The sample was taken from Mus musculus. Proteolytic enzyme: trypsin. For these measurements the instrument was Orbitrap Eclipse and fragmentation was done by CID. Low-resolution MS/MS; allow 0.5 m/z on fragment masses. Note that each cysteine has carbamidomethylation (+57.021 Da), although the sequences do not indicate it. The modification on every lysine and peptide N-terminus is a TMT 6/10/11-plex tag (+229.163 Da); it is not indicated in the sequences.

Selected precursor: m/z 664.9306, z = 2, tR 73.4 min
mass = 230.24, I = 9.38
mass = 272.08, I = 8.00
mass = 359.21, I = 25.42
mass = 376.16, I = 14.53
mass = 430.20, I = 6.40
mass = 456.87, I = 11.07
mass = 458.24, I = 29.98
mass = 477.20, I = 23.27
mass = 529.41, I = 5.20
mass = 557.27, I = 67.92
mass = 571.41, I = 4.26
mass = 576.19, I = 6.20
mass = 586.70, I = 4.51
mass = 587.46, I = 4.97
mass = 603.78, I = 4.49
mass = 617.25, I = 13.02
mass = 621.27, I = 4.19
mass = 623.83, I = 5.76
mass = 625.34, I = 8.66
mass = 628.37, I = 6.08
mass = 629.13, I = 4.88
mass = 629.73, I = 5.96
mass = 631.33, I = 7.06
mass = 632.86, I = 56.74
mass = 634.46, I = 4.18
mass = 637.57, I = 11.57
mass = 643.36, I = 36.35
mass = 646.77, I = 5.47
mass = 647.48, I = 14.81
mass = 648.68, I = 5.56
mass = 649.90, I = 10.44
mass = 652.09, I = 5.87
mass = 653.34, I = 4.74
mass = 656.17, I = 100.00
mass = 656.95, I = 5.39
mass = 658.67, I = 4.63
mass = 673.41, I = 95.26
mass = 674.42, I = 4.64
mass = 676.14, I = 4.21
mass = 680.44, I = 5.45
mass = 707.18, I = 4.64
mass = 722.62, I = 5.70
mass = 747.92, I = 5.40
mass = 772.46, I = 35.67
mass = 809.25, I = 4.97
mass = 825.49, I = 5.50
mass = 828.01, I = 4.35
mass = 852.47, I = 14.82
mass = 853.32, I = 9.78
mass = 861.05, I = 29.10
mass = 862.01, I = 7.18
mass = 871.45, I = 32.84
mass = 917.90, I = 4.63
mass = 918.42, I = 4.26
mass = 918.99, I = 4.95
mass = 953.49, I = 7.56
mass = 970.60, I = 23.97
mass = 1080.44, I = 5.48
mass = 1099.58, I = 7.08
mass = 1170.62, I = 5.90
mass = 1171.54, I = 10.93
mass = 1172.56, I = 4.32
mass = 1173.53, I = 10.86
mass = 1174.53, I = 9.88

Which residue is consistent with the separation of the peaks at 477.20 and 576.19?
The spacing comes out at 98.99. That corresponds to valine (V), residue mass 99.07.

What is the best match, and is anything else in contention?
EVVVPVTK (prob. 99%)

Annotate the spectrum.
  376.16 y1
  477.20 y2
  576.19 y3
  673.41 y4
  772.46 y5
  871.45 y6
  970.60 y7
  458.24 b2
  557.27 b3
  852.47 b6
  953.49 b7
  430.20 a2
  529.41 a3
  628.37 a4
  359.21 b1 or y1-NH3
  656.17 precursor-H2O++
  674.42 y4 isotope
  853.32 b6 isotope

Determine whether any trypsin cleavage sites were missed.
Zero missed sites.